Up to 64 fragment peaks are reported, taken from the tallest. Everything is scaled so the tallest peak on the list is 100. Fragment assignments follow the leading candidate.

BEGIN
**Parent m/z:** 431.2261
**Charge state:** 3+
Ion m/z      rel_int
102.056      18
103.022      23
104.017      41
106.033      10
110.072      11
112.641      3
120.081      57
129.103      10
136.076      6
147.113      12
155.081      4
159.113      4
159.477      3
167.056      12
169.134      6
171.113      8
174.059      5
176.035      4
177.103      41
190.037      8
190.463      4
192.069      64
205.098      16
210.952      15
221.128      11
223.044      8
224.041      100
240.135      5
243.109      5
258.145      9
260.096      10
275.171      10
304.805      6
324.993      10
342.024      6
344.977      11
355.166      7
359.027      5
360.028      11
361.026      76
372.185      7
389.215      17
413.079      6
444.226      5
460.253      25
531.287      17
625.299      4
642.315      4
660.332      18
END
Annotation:
mz,ion
102.06,imm(E)
120.08,imm(F)
129.10,y1-18
147.11,y1
177.10,a2
205.10,b2
258.15,y2-17
275.17,y2
372.19,y3-17
389.22,y3
460.25,y4
531.29,y5
660.33,y6
Proposed sequence: GFIGASVEAANQK
Estimated confidence: confident, 99%
Chemical formula: C56H90N16O19; Calculated mass: 1290.6568 Da; Mass error: -0.3 ppm; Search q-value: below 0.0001; Observed mass: 1290.656 Da

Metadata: The sample was obtained from Bacillus subtilis subsp. subtilis str. 168. The sample: strain: 168. Enzyme used for proteolysis: trypsin. Data were collected on Q Exactive.